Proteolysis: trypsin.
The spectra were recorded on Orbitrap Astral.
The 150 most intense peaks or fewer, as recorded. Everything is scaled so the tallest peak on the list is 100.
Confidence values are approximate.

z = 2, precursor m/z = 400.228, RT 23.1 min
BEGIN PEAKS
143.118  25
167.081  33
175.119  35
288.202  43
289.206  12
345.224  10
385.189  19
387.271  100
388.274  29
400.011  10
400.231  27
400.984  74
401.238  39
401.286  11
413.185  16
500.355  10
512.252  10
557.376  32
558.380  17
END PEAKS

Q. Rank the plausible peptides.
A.
#1 [Gln->pyro-Glu]-QMIGVIR (85%)
#2 [Gln->pyro-Glu]-QMGIVIR (10%)
The peaks leave doubt about the order of one residue pair.

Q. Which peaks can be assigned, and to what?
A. 175.119 = y1 | 288.202 = y2 | 289.206 = y2+i | 385.189 = a4 | 387.271 = y3 | 388.274 = y3+i | 400.231 = prec^2 | 413.185 = b4 | 512.252 = b5 | 557.376 = y5 | 558.380 = y5+i

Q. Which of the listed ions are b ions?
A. b4 and b5.

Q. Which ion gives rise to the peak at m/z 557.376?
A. You are looking at y5 at m/z 557.376, which corresponds to the last 5 residues (IGVIR), charge 1+.

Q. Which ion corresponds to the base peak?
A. At m/z 387.271 the ion is y3, which denotes the last 3 residues (VIR), charge 1+.

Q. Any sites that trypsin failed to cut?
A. Zero missed sites.